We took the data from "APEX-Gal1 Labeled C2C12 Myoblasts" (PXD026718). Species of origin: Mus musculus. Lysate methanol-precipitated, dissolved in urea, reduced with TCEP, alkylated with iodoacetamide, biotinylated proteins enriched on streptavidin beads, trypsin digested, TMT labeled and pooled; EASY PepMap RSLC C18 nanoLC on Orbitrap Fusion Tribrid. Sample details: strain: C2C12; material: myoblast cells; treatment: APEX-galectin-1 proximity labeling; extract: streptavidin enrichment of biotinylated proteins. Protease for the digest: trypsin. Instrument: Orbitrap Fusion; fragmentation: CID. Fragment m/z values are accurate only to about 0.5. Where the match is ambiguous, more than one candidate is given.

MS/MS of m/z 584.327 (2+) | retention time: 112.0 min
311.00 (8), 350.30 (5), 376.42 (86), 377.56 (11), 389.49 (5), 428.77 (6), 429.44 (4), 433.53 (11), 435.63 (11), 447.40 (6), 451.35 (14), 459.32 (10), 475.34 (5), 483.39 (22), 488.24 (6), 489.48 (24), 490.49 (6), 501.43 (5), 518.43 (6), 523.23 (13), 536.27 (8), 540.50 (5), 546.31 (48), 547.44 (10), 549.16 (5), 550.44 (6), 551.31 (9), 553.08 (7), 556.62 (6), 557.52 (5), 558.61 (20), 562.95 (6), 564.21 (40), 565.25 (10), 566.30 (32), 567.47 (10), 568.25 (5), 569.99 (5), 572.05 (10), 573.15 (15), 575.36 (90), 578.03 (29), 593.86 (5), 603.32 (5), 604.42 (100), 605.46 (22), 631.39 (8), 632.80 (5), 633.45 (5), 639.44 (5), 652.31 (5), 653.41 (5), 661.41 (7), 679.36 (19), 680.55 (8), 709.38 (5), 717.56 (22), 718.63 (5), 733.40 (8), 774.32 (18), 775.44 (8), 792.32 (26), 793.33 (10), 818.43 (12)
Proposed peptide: SDFTIDLK[TMT6plex] (very strong)
PTMs: a TMT 6/10/11-plex tag on K8; Formula: C50[13C]4H87N10[15N]O17; Calculated monoisotopic mass: 1166.6386 Da; Share of listed intensity explained: 62%; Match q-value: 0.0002; Protein: Beta-1,3-glucosyltransferase (B3glct, Q8BHT6); Species: Mus musculus
Peak assignments:
| m/z | ion |
|---|---|
| 376.42 | y1+ |
| 377.56 | y1+ isotope |
| 451.35 | b4+ |
| 483.39 | y6++ |
| 489.48 | y2+ |
| 490.49 | y2+ isotope |
| 546.31 | b5-H2O+ |
| 547.44 | b5-H2O+ isotope |
| 564.21 | b5+ |
| 565.25 | b5+ isotope |
| 575.36 | prec-H2O++ |
| 604.42 | y3+ |
| 605.46 | y3+ isotope |
| 661.41 | b6-H2O+ |
| 679.36 | b6+ |
| 680.55 | b6+ isotope |
| 717.56 | y4+ |
| 718.63 | y4+ isotope |
| 792.32 | b7+ |
| 793.33 | b7+ isotope |
| 818.43 | y5+ |